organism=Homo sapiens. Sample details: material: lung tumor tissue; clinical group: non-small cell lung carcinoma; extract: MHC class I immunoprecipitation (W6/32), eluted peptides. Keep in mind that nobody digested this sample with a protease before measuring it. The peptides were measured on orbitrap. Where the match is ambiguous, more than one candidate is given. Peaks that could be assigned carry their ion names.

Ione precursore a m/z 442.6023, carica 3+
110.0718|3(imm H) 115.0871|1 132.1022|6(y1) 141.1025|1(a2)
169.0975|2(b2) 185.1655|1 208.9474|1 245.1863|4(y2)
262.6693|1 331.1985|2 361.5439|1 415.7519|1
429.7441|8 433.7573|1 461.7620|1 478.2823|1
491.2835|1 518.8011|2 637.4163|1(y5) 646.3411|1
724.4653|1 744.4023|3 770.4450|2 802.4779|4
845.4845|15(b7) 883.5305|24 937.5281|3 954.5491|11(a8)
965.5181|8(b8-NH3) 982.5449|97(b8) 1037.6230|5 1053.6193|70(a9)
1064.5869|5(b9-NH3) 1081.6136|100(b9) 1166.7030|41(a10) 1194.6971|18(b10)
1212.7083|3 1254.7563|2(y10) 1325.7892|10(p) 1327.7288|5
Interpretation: APRNIHRHVIL
Estimated confidence: firm, 99%
Elemental formula: C59H100N22O13
Error: +0.8 ppm
Backbone bonds with an ion: 7 of 10
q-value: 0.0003
Taxon: Homo sapiens
Precursor neutral mass: 1324.785 Da
Order not shown by the fragments: R3-H6